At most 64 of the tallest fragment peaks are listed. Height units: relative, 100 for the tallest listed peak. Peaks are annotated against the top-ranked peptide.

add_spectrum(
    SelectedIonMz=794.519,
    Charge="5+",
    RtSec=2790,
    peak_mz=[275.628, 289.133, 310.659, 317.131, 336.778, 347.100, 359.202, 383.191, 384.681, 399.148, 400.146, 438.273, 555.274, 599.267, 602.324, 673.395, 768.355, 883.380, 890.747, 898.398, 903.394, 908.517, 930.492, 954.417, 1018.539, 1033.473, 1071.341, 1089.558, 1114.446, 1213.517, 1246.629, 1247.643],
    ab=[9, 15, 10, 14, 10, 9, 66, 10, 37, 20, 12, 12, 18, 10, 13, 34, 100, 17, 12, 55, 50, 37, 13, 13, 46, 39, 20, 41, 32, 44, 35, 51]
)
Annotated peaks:
347.100 → int. C[+57.0215]AD
383.191 → int. PGLD
384.681 → y(6)++
399.148 → int. PEGD
599.267 → y(16)+++
768.355 → y(6)
883.380 → y(7)
898.398 → y(16)++
954.417 → y(8)
1114.446 → y(9)
1213.517 → y(10)
Rank 1: [+42.0106]-DGWHC[+57.0215]EC[+57.0215]SPGSC[+57.0215]GPGLDC[+57.0215]VPEGDALVC[+57.0215]ADPC[+57.0215]QAHR - 60%
Precursor neutral mass: 3967.559 Da

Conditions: In terms of species, the sample is from Homo sapiens. Urine samples processed on a 96-well MStern blot plate were analysed by proteomics to discover urinary biomarkers of ovarian cyst. Urine proteins processed on an MStern blot membrane plate, digested, analysed by LC-MS/MS on a Q Exactive with a 75 min gradient in DDA mode, 4 ul injection. Sample conditions: material: urine; method: MStern blot, Q Exactive, 75 min gradient, DDA. Fragmentation used: HCD.